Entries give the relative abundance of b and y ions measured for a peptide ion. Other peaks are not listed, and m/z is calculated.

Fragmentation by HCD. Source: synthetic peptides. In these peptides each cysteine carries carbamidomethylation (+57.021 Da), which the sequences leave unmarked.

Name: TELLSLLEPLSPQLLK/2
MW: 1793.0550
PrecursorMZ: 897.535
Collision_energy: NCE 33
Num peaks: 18
147.113 15 y1
231.098 61 b2
260.197 7 y2
344.182 64 b3
373.281 7 y3
457.266 11 b4
544.298 11 b5
598.392 47 y5
657.382 13 b6
669.406 2 y12++
685.424 16 y6
770.466 5 b7
895.561 100 y8
1024.604 40 y9
1137.688 37 y10
1250.772 13 y11
1337.804 25 y12
1450.888 5 y13

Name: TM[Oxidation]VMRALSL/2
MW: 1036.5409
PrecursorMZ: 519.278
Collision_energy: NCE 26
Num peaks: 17
132.102 15 y1
219.134 48 y2
249.090 42 b2
318.154 3 b5++
348.159 10 b3
353.672 19 b6++
410.214 15 b7++
453.730 25 b8++
468.754 4 y8++
559.356 7 y5
635.300 5 b5
690.397 32 y6
706.337 14 b6
789.465 100 y7
819.422 51 b7
906.454 17 b8
936.501 8 y8

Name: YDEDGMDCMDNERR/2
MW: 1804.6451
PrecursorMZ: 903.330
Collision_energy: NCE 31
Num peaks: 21
175.119 15 y1
279.098 7 b2
331.220 14 y2
408.140 1 b3
460.263 1 y3
490.705 49 y7++
523.167 4 b4
548.219 1 y8++
574.306 22 y4
580.189 1 b5
613.739 1 y9++
642.250 100 y10++
689.333 1 y5
699.763 12 y11++
711.229 1 b6
764.285 56 y12++
821.798 1 y13++
826.256 7 b7
980.404 10 y7
1232.354 6 b10
1475.440 1 b12

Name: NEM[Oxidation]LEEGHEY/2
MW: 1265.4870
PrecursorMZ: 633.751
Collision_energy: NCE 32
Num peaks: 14
182.081 15 y1
244.093 83 b2
311.124 6 y2
391.128 87 b3
448.183 58 y3
478.693 2 b8++
504.212 10 b4
505.204 69 y4
512.208 8 y8++
634.247 87 y5
763.289 94 y6
876.373 100 y7
1023.409 50 y8
1152.451 4 y9

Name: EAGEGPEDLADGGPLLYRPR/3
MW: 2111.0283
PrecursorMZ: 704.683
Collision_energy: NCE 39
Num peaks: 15
175.119 49 y1
201.087 5 b2
258.108 4 b3
272.172 15 y2
486.293 4 y8++
514.804 100 y9++
572.317 6 y10++
591.336 3 y4
607.836 29 y11++
664.378 41 y12++
721.891 31 y13++
834.939 20 y15++
863.450 29 y16++
956.482 12 y18++
1028.600 16 y9

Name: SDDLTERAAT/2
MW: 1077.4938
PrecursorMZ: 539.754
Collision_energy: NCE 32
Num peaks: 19
120.066 14 y1
191.103 4 y2
203.066 36 b2
318.093 74 b3
409.188 4 b7++
418.241 11 y4
431.177 3 b4
444.707 1 b8++
480.225 1 b9++
532.225 2 b5
547.283 28 y5
648.331 100 y6
661.268 1 b6
761.415 31 y7
817.369 8 b7
876.442 36 y8
888.406 10 b8
959.443 10 b9
991.469 4 y9

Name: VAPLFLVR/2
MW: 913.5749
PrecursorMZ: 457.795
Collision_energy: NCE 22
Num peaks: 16
171.113 7 b2
175.119 1 y1
268.166 1 b3
274.187 1 y2
324.216 1 y5++
372.742 100 y6++
381.250 1 b4
387.271 1 y3
408.261 4 y7++
528.318 1 b5
534.340 8 y4
641.402 1 b6
647.424 3 y5
740.471 1 b7
744.477 18 y6
815.514 1 y7

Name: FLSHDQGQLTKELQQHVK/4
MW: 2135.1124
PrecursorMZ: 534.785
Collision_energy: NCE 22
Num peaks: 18
147.113 1 y1
261.160 9 b2
364.672 1 b6++
393.182 1 b7++
457.212 7 b8++
470.268 2 y12+++
555.817 9 y9++
596.983 4 y15+++
600.278 2 b5
612.359 20 y10++
625.994 100 y16+++
630.987 1 b16+++
663.689 27 y17+++
664.010 17 b17+++
676.388 1 y11++
704.899 5 y12++
826.442 5 y14++
913.416 1 b8

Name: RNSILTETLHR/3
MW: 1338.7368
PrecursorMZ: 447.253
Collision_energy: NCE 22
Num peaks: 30
156.593 3 y2++
175.119 13 y1
213.135 7 y3++
236.137 14 b4++
263.658 22 y4++
271.151 1 b2
292.679 13 b5++
312.178 30 y2
328.180 14 y5++
343.203 21 b6++
358.183 17 b3
378.704 49 y6++
407.725 4 b7++
425.262 34 y3
435.246 42 y7++
458.248 10 b8++
471.267 100 b4
491.788 1 y8++
514.790 1 b9++
526.310 73 y4
583.320 8 b10++
584.352 75 b5
592.325 3 y10++
655.352 49 y5
685.399 23 b6
756.400 53 y6
814.442 16 b7
869.484 10 y7
915.489 5 b8
1028.573 3 b9

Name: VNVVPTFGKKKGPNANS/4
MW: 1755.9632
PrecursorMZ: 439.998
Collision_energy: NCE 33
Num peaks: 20
106.050 29 y1
214.119 100 b2
220.093 1 y2
313.187 37 b3
408.222 1 y8++
412.255 5 b4
416.895 1 y12+++
449.246 2 y13+++
472.270 1 y9++
500.780 2 y10++
515.291 3 y15+++
559.247 1 y6
574.315 6 y11++
624.838 5 y12++
673.365 21 y13++
687.342 1 y7
722.899 5 y14++
815.437 1 y8
1000.553 1 y10
1147.622 1 y11

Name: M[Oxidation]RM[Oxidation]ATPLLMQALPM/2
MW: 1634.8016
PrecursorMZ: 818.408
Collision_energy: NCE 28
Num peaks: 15
150.058 2 y1
247.111 100 y2
360.195 7 y3
417.204 3 b7++
473.746 26 b8++
539.266 25 b9++
603.296 26 b10++
623.264 11 b5
638.814 77 b11++
695.356 4 b12++
833.401 9 b7
946.485 23 b8
1077.525 12 b9
1276.621 10 b11
1389.705 41 b12

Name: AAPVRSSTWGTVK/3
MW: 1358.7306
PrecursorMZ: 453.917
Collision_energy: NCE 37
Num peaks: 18
143.081 56 b2
147.113 100 y1
240.134 13 b3
246.181 43 y2
291.672 4 b6++
347.229 11 y3
404.250 46 y4
478.751 2 b9++
511.275 13 y9++
560.809 39 y10++
582.336 4 b6
590.330 20 y5
609.336 51 y11++
644.854 3 y12++
691.377 4 y6
770.416 6 b8
865.441 7 y8
956.495 6 b9

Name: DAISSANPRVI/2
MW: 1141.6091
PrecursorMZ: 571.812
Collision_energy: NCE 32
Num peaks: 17
132.102 6 y1
187.071 26 b2
231.170 2 y2
300.155 17 b3
378.722 1 y7++
387.187 6 b4
387.271 1 y3
422.238 1 y8++
478.780 1 y9++
484.324 33 y4
545.257 1 b6
598.367 20 y5
669.404 21 y6
756.436 33 y7
843.468 100 y8
912.453 1 b9
956.552 6 y9